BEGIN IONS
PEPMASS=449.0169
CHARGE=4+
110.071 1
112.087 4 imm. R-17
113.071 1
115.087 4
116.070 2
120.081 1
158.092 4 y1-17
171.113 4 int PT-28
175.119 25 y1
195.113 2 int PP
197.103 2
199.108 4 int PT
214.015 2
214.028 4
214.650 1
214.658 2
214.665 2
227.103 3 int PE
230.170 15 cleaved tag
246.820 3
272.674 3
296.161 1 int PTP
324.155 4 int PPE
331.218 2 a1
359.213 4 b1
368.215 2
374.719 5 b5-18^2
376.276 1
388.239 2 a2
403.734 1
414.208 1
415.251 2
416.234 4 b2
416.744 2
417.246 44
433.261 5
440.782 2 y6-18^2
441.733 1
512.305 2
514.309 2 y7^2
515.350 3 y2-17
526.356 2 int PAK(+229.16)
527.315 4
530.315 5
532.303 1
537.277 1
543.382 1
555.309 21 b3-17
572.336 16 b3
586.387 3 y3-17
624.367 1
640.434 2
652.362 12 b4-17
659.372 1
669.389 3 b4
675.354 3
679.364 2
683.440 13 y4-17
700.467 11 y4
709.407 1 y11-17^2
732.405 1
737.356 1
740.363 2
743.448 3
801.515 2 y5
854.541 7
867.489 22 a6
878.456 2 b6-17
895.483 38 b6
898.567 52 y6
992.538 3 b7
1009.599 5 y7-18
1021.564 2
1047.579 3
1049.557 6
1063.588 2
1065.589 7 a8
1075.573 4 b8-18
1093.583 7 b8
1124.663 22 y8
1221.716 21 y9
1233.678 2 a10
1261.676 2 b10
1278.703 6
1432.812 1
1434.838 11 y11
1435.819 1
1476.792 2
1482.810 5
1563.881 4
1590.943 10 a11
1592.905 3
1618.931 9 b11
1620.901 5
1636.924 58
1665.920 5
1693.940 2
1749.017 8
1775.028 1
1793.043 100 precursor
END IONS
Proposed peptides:
1. (+229.16)-EGRPPEPTPAK(+229.16)R 99%
Modified residues: a TMT 6/10/11-plex tag on the N-terminus and a TMT 6/10/11-plex tag on K11
Formula: C73[13C]8H135N21[15N]2O22
Intensity explained: 67%
Cleavages seen: 10 of 11
Protein match: Serine/arginine repetitive matrix protein 2 (SRRM2, Q9UQ35)
Position in protein: 2592-2603
Organism: Homo sapiens

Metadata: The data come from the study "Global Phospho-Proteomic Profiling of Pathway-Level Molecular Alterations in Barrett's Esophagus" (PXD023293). Origin (species): Homo sapiens. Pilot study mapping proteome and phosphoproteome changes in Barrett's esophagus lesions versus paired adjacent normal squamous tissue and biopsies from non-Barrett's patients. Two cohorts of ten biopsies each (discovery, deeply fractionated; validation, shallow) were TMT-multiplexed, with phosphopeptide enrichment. Recorded for this sample: material: esophageal biopsy; multiplexed: Barrett's esophagus, paired adjacent normal and non-Barrett's control biopsies. Digestion: trypsin. The mass spectrometer used for acquisition was Q Exactive HF-X. The software merged each recognised isotope cluster into one peak at charge 1.